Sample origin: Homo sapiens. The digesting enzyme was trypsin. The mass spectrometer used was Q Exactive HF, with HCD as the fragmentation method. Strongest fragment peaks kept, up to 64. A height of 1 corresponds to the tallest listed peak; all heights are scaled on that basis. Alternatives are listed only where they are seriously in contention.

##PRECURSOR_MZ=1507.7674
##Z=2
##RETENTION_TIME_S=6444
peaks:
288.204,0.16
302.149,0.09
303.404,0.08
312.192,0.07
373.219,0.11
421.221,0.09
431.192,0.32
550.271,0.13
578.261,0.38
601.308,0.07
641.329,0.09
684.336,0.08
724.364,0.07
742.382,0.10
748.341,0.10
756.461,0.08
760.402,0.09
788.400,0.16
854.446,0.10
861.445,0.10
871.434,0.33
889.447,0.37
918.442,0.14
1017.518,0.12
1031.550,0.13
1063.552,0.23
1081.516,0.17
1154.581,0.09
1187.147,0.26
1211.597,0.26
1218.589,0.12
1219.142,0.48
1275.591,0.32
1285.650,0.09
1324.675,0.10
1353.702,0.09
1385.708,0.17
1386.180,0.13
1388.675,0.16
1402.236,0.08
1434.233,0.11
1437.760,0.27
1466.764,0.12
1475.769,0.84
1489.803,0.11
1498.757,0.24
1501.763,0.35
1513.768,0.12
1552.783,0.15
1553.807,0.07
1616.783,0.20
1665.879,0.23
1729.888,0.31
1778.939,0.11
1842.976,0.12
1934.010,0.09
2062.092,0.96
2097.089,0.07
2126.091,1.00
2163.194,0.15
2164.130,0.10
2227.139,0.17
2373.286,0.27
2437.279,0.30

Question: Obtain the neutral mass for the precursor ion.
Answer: Taking the proton mass 1.00728 off the m/z and then multiplying by 2 gives 3013.520 Da.

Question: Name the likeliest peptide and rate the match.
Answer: FPGFEPLTPWILDLLGHYAVM[Oxidation]NNPTR, confident

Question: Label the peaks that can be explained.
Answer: y_3+ +PTR (373.219) | y_5+ +NN (601.308) | y_6+ +M[Oxidation] (748.341) | y_8+ +AV (918.442) | y_9+ +Y (1081.516) | y_10+ +H (1218.589) | y_11+ +G (1275.591) | y_12+ +L (1388.675) | y_13+ +L (1501.763) | y_14+ +D (1616.783) | y_15+ +L (1729.888) | y_16+ +I (1842.976) | y_18+ +PW (2126.091) | y_18++ (1063.552) | y_19+ +T (2227.139) | y_21+ +PL (2437.279) | y_21++ (1219.142) | y_24++ +GFE (1385.708) | y_25++ +P (1434.233) | b_3+ +FPG (302.149) | b_5+ +FE (578.261) | b_7+ +PL (788.400) | b_8+ +T (889.447) | b_11+ +PWI (1285.650) | b_13+ +LD (1513.768) | b_17+ (1934.010) | b_18+ +Y (2097.089) | y_8-CH4SO+ (854.446) | y_9-CH4SO+ (1017.518) | y_11-CH4SO+ (1211.597) | y_12-CH4SO+ (1324.675) | y_13-CH4SO+ (1437.760) | y_13-H2O++ (742.382) | y_14-CH4SO+ (1552.783) | y_15-CH4SO+ (1665.879) | y_18-CH4SO+ (2062.092) | y_18-CH4SO++ (1031.550) | y_21-CH4SO+ (2373.286) | y_21-CH4SO++ (1187.147) | y_24-CH4SO++ (1353.702) | y_25-CH4SO++ (1402.236) | b_8-H2O+ (871.434) | b_10-H2O+ (1154.581) | b_16-H2O+ (1778.939) | a_5+ (550.271) | a_7+ (760.402) | precursor-CH4SO++ (1475.769) | precursor-H2O++ (1498.757) | int. PLT (312.192) | int. PGFE (431.192) | int. PGFEPL (641.329)

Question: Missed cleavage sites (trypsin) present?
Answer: No.

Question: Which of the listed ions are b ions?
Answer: b3, b5, b7, b8, b11, b13, b17 and b18.